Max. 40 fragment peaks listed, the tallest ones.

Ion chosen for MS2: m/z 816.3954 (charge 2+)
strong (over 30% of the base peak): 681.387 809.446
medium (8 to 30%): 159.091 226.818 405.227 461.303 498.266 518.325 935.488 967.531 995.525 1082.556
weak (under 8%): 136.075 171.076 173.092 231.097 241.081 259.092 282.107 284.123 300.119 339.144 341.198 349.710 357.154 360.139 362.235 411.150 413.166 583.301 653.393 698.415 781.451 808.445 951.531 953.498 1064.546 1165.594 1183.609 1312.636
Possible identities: {"(+304.21)-GVGYQWSTEEAT": "very strong, 99%"}
Mass error: -2.3 ppm
Matched intensity: 76%
Backbone bonds with an ion: 9 of 11
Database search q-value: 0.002
Protein: Conserved Two-component response regulator (Bd3451, Q6MHT7)
Residues: 213-224
Organism: Bdellovibrio bacteriovorus
Residues whose order the peaks leave open: E10-T12
Interpreted peaks:
136.075 → imm. Y
159.091 → imm. W
173.092 → y2-H2O
231.097 → TE internal
241.081 → EE-H2O internal
259.092 → EE internal
360.139 → TEE internal
362.235 → b1
461.303 → b2
518.325 → b3
653.393 → a4
681.387 → b4
781.451 → a5
809.446 → b5
967.531 → a6
995.525 → b6
1064.546 → b7-H2O
1082.556 → b7
1165.594 → b8-H2O
1183.609 → b8
1312.636 → b9

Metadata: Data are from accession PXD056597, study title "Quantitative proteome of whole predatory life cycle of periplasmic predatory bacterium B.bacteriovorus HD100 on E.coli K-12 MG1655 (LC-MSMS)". The sample derives from Bdellovibrio bacteriovorus HD100. Sample details: strain: HD100 and K-12 MG1655; material: cell pellet; genotype: wild type; medium: Ca/HEPES buffer. Proteins were proteolysed with trypsin. The instrument used was Orbitrap Fusion Lumos.